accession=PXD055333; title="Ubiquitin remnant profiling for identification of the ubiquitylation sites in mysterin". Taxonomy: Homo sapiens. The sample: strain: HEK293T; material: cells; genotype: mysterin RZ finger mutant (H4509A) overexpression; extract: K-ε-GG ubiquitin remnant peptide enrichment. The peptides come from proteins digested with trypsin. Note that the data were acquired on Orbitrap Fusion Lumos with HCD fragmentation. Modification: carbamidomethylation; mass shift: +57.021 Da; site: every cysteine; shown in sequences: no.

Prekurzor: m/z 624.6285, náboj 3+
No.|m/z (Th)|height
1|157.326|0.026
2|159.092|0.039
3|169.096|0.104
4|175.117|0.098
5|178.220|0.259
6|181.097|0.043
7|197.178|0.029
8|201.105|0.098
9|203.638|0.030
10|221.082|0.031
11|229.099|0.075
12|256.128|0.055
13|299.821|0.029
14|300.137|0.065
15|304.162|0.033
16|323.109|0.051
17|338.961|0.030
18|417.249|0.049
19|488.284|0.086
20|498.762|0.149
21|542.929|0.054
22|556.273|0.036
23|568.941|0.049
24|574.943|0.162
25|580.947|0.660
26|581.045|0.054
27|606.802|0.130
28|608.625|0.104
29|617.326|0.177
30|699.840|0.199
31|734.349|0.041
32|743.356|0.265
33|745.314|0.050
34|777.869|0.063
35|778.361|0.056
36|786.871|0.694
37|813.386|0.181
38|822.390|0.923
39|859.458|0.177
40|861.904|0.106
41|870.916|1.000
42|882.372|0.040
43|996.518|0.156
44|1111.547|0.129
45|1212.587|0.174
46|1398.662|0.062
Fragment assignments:
870.916 y14²⁺
822.390 y13²⁺
786.871 y12²⁺
580.947 y14³⁺
743.356 y11²⁺
699.840 y10²⁺
813.386 y13-H2O²⁺
617.326 y5
859.458 y6
1212.587 y9
996.518 y7
498.762 y7²⁺
606.802 y9²⁺
1111.547 y8
861.904 y14-H2O²⁺
169.096 internal-PA
201.105 a2
175.117 y1
488.284 y4
229.099 b2
300.137 b3
777.869 y12-H2O²⁺
1398.662 y10
778.361 y12-NH3²⁺
256.128 internal-PAS
417.249 y3
734.349 y11-H2O²⁺
159.092 Imm-W
556.273 y8²⁺
304.162 y2
Match: MPASSWTDHK[+114.0429]EALER
Probability correct: 0.99
Observed mass: 1870.864 Da | Order not shown by the fragments: none